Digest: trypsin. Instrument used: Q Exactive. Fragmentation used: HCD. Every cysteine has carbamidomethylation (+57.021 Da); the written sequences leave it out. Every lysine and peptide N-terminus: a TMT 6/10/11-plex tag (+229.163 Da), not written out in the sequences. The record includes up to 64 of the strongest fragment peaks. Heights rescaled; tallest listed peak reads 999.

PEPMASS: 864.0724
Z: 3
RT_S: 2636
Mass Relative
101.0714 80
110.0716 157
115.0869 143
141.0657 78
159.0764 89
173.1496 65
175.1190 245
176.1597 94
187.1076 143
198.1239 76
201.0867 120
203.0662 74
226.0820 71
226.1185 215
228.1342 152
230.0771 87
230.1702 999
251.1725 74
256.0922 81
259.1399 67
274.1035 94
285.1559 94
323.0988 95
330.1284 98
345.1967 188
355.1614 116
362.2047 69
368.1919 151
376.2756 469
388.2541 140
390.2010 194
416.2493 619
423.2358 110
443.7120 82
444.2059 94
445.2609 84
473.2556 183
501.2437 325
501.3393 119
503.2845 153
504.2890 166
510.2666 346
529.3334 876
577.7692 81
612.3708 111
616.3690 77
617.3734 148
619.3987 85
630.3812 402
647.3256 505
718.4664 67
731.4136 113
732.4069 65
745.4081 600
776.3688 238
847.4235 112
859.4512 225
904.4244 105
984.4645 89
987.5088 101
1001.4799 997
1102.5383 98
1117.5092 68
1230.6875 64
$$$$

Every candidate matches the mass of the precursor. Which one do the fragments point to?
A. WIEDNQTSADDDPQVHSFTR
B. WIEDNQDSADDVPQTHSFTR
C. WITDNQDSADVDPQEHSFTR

Result: C, WITDNQDSADVDPQEHSFTR. b and y ions matched in the spectrum: 6 for A, 6 for B and 15 for C.

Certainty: near certain, 99%
Peaks accounted for: 101.0714 Imm-Q | 110.0716 Imm-H | 141.0657 int. SA-H2O | 159.0764 int. SA | 175.1190 y1 | 198.1239 int. PQ-CO | 203.0662 int. DS | 226.1185 int. PQ | 230.0771 int. DN | 230.1702 tag ion | 256.0922 int. DSA-H2O | 259.1399 y2-NH3 | 274.1035 int. DSA | 330.1284 int. DVD | 355.1614 int. PQE | 388.2541 a1 | 416.2493 b1 | 423.2358 y3 | 443.7120 y7-H2O^2+ | 444.2059 y7-NH3^2+ | 501.2437 y8^2+ | 501.3393 a2 | 510.2666 y4 | 529.3334 b2 | 612.3708 b3-H2O | 630.3812 b3 | 647.3256 y5 | 745.4081 b4 | 776.3688 y6 | 859.4512 b5 | 904.4244 y7 | 987.5088 b6 | 1001.4799 y8 | 1102.5383 b7